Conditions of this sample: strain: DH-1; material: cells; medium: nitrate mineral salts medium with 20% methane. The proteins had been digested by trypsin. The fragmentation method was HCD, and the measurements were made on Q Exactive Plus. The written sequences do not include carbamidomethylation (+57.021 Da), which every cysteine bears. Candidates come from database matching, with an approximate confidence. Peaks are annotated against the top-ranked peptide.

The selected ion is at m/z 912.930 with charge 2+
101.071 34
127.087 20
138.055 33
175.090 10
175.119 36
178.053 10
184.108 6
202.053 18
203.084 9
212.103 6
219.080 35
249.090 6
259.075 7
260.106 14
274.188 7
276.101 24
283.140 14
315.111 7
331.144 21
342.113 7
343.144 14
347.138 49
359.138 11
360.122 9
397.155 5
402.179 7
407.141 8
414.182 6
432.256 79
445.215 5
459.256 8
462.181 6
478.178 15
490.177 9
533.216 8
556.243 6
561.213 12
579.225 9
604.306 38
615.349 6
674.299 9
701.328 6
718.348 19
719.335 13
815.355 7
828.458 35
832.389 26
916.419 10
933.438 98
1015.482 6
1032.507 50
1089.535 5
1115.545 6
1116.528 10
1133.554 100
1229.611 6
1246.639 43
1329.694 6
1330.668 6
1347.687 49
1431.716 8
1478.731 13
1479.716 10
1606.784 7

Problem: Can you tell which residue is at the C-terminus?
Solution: R (arginine).

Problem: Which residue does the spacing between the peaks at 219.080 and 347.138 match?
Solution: Difference 128.058, in line with glutamine (Q) (residue mass 128.059).

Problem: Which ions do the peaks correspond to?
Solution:
  175.119 y1
  274.188 y2
  432.256 y4
  604.306 y6
  718.348 y7
  832.389 y8
  933.438 y9
  1032.507 y10
  1133.554 y11
  1246.639 y12
  1347.687 y13
  1478.731 y14
  1606.784 y15
  219.080 b2
  347.138 b3
  478.178 b4
  579.225 b5
  916.419 y9-NH3
  1015.482 y10-NH3
  1115.545 y11-H2O
  1116.528 y11-NH3
  1229.611 y12-NH3
  1330.668 y13-NH3
  283.140 b3-CH4SO
  414.182 b4-CH4SO
  561.213 b5-H2O
  674.299 b6-H2O
  260.106 QM internal
  276.101 M[Oxidation]Q internal
  407.141 M[Oxidation]QM internal
  101.071 imm Q

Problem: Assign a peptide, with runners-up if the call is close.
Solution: AM[Oxidation]QMTLTVTNNGDSAVR 99%